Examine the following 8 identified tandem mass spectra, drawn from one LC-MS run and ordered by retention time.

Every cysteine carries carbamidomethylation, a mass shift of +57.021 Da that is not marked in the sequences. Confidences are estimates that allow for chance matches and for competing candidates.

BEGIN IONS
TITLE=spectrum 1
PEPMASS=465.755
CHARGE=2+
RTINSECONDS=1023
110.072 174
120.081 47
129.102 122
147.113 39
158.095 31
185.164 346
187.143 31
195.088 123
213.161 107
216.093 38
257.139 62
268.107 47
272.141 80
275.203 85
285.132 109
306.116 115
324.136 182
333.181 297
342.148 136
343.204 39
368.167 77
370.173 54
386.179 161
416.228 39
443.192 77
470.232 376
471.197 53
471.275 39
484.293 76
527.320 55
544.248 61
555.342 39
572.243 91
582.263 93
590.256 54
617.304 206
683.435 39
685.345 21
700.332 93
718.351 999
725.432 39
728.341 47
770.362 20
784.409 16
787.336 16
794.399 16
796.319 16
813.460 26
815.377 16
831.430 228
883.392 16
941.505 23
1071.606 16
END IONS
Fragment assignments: 147.11 is y1, 333.18 is y3, 470.23 is y4, 617.30 is y5, 718.35 is y6, 831.43 is y7, 416.23 is y7²⁺, 213.16 is b2, 784.41 is b7, 129.10 is y1-H2O, 700.33 is y6-H2O, 185.16 is a2, 195.09 is int(HG), 471.20 is int(FHGE), 110.07 is Imm-H, 120.08 is Imm-F
Top candidate: VLTFHGEK - 99%
Order taken from the database: G6-E7

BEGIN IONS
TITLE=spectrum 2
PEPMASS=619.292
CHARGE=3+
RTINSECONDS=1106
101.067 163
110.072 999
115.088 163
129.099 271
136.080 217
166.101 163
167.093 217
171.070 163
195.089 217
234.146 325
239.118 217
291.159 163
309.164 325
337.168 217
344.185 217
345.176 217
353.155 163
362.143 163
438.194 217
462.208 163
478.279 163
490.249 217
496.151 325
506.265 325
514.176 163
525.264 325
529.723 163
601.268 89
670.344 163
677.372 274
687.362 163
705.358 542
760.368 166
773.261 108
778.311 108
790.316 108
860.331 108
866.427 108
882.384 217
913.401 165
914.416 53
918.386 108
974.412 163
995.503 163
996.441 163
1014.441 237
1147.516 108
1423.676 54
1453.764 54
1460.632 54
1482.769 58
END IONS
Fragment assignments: 234.15 is y2, 525.26 is y4, 913.40 is y7, 1014.44 is y8, 760.37 is y13²⁺, 337.17 is b4, 705.36 is b8, 345.18 is y3-NH3, 996.44 is y8-H2O, 239.12 is b6-H2O²⁺, 687.36 is b8-H2O, 344.19 is b8-H2O²⁺, 115.09 is a2, 309.16 is a4, 677.37 is a8, 353.16 is int(GHTG), 110.07 is Imm-H
Top candidate: AAGHTGPLHTCDIYQSK - 90%
Order taken from the database: A1-H4, T5-L8, C11-I13, Y14-Q15, S16-K17

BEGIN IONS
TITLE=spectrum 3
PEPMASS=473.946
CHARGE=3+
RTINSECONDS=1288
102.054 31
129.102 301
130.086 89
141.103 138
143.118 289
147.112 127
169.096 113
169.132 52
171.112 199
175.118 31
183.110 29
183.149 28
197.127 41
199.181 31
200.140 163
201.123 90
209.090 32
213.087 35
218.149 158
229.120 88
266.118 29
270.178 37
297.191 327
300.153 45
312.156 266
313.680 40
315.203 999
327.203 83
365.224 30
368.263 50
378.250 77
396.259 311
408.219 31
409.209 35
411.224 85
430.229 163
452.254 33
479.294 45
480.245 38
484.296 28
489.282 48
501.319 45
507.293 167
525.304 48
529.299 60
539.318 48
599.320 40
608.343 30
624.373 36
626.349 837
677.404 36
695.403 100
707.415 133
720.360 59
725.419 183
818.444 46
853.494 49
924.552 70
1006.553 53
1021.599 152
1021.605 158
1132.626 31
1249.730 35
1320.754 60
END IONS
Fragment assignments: 147.11 is y1, 218.15 is y2, 315.20 is y3, 430.23 is y4, 529.30 is y5, 626.35 is y6, 313.68 is y6²⁺, 725.42 is y7, 924.55 is y9, 1021.61 is y10, 1249.73 is y12, 1320.75 is y13, 171.11 is b2, 270.18 is b3, 695.40 is b7, 129.10 is y1-H2O, 130.09 is y1-NH3, 200.14 is y2-H2O, 201.12 is y2-NH3, 297.19 is y3-H2O, 608.34 is y6-H2O, 707.42 is y7-H2O, 1132.63 is y11-H2O, 677.40 is b7-H2O, 143.12 is a2, 141.10 is int(PA-CO), 169.10 is int(PA), 169.13 is int(VP-CO), 197.13 is int(VP), 213.09 is int(DP), 229.12 is int(VE), 300.15 is int(AVE), 312.16 is int(PVD), 396.26 is int(PAKV), 409.21 is int(PVDP), 411.22 is int(VPVD), 480.25 is int(PVDPA), 102.05 is Imm-E
Top candidate: VAVEPAKVPVDPAK - 99%
Order taken from the database: A6-K7

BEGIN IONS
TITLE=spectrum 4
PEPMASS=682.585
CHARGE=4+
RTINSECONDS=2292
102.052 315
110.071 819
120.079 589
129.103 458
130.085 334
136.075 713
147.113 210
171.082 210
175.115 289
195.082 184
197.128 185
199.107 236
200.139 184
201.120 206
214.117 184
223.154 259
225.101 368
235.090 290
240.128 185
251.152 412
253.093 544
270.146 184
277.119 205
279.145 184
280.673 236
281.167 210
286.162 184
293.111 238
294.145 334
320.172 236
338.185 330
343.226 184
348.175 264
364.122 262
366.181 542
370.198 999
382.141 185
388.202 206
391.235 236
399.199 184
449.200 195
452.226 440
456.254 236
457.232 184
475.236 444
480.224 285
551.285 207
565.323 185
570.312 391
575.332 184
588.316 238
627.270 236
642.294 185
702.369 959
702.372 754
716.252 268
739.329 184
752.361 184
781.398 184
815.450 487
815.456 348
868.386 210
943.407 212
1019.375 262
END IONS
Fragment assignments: 147.11 is y1, 294.15 is y2, 251.15 is b2, 388.20 is b3, 475.24 is b4, 588.32 is b5, 702.37 is b6, 815.45 is b7, 129.10 is y1-H2O, 130.09 is y1-NH3, 277.12 is y2-NH3, 370.20 is b3-H2O, 457.23 is b4-H2O, 570.31 is b5-H2O, 456.25 is b8-NH3²⁺, 223.15 is a2, 253.09 is int(HD), 293.11 is int(YE), 452.23 is int(HSIN), 110.07 is Imm-H, 120.08 is Imm-F, 136.08 is Imm-Y
Top candidate: HLHSINLLSSEGGGYEHDINFLM(ox)K - 90%
Order taken from the database: H1-L2, L8-L22

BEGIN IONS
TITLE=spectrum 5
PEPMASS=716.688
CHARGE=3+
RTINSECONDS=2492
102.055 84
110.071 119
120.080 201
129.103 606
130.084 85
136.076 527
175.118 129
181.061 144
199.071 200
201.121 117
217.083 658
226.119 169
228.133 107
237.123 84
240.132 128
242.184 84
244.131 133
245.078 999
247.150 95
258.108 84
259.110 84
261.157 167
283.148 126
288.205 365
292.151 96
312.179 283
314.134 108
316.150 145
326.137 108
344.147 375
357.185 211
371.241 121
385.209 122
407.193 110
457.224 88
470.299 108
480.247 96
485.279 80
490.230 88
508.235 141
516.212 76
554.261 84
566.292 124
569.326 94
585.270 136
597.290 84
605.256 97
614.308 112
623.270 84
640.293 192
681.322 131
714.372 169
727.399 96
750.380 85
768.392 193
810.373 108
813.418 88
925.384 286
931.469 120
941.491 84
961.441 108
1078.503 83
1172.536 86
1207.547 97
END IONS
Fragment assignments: 261.16 is y2, 640.29 is y5, 768.39 is y6, 931.47 is y7, 1078.50 is y8, 1207.55 is y9, 245.08 is b2, 344.15 is b3, 457.22 is b4, 714.37 is b6, 941.49 is b8, 129.10 is y1-H2O, 130.08 is y1-NH3, 244.13 is y2-NH3, 407.19 is y3-NH3, 508.24 is y4-NH3, 623.27 is y5-NH3, 750.38 is y6-H2O, 326.14 is b3-H2O, 217.08 is a2, 316.15 is a3, 228.13 is int(VQ), 258.11 is int(QE), 470.30 is int(EVIK), 554.26 is int(FYKD), 102.06 is Imm-E, 120.08 is Imm-F, 136.08 is Imm-Y
Top candidate: DEVIKEVQEFYKDTYNK - 99%
Order taken from the database: D1-E2, K5-E6, V7-Q8, D13-Y15, N16-K17

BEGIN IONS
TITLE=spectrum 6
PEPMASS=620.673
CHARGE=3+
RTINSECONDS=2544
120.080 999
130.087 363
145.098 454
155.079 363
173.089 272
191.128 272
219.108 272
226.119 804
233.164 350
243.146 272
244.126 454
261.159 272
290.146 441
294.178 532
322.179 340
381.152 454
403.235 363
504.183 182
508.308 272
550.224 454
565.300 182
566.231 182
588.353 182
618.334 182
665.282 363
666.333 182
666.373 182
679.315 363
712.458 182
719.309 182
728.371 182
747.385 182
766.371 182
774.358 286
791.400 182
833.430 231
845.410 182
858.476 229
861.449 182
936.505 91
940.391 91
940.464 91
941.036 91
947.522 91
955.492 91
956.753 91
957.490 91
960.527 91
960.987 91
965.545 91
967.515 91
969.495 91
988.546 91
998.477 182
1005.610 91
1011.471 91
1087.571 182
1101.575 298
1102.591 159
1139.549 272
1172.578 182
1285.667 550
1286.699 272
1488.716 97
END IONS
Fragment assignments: 294.18 is y2, 508.31 is y4, 858.48 is y7, 1172.58 is y10, 1285.67 is y11, 173.09 is b2, 244.13 is b3, 130.09 is y1-NH3, 969.50 is y8-H2O, 155.08 is b2-H2O, 226.12 is b3-H2O, 145.10 is a2, 290.15 is int(AAF), 120.08 is Imm-F
Top candidate: ATAAFILANEHNVTLFK - 90%
Order taken from the database: A1-T2, A4-I6, A8-E10, H11-V13, T14-L15, F16-K17

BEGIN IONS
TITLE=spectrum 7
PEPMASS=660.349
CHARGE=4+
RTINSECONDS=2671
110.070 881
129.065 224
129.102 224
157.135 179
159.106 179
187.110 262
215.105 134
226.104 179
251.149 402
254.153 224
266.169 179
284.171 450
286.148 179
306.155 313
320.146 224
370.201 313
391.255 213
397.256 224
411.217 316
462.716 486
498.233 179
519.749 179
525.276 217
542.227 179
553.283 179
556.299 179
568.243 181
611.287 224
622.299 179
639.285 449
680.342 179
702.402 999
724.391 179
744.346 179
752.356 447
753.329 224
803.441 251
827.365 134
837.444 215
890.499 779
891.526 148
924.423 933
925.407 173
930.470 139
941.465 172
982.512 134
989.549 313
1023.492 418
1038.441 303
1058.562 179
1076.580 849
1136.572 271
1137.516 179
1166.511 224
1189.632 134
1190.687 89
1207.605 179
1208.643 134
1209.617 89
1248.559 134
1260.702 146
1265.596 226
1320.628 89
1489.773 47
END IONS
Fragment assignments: 284.17 is y2, 397.26 is y3, 702.40 is y6, 803.44 is y7, 989.55 is y9, 1076.58 is y10, 1260.70 is y12, 837.44 is y24³⁺, 129.07 is b2, 1166.51 is b12, 1265.60 is b13, 129.10 is y1-H2O, 1058.56 is y10-H2O, 1189.63 is y23-H2O²⁺, 1248.56 is b13-NH3, 306.16 is int(PAH), 556.30 is int(PAHLH), 639.29 is int(PGFHEA), 110.07 is Imm-H
Top candidate: GANPGFHEAIGDVLALSVSTPAHLHK - 90%
Order taken from the database: G1-A2, N3-D12, A15-L16, V18-S19, P21-H23, H25-K26

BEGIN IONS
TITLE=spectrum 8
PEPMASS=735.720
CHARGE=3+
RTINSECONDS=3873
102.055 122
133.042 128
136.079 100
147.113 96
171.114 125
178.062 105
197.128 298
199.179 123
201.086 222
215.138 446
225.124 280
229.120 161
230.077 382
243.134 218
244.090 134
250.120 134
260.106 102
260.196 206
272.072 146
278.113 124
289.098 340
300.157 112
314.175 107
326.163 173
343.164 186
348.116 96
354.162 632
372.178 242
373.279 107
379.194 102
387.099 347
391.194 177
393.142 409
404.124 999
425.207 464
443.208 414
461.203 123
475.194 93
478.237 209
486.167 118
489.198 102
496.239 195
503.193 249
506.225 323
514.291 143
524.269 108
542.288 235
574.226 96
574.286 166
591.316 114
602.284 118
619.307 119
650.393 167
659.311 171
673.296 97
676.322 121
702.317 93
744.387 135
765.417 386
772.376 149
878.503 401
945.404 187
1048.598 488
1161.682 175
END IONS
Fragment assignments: 147.11 is y1, 260.20 is y2, 373.28 is y3, 650.39 is y5, 765.42 is y6, 878.50 is y7, 1048.60 is y9, 1161.68 is y10, 243.13 is b2, 372.18 is b3, 443.21 is b4, 542.29 is b5, 702.32 is b6, 945.40 is b8, 225.12 is b2-H2O, 354.16 is b3-H2O, 425.21 is b4-H2O, 524.27 is b5-H2O, 102.06 is a1, 215.14 is a2, 514.29 is a5, 171.11 is int(AV), 201.09 is int(EA), 229.12 is int(LD), 230.08 is int(DN), 250.12 is int(NY-CO), 260.11 is int(VC), 278.11 is int(NY), 289.10 is int(CQ), 300.16 is int(EAV), 343.16 is int(QDV), 393.14 is int(DNY), 404.12 is int(CQD), 503.19 is int(VCQD), 506.23 is int(LDNY), 133.04 is Imm-C(cam)
Top candidate: ELEAVCQDVLGLLDNYLIK - 99%
Order taken from the database: E1-L2, Q7-D8, G11-L12, N15-Y16

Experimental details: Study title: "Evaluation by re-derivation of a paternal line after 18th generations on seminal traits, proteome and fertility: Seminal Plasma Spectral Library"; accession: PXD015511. The analysed material came from Oryctolagus cuniculus. The study asks whether 18 generations of selection for daily weight gain in a paternal rabbit line changed semen traits, the seminal plasma and sperm proteome, and fertility, by comparing two groups re-derived from vitrified embryos. These runs form a spectral library: a pool of seminal plasma from both groups, split into gel slices and run in data-dependent mode to support later SWATH quantification. Conditions of this sample: strain: paternal line R; material: seminal plasma; extract: 1D SDS-PAGE gel slices, in-gel trypsin digest. Peptides were generated by digestion with trypsin. Which instrument? TripleTOF 5600.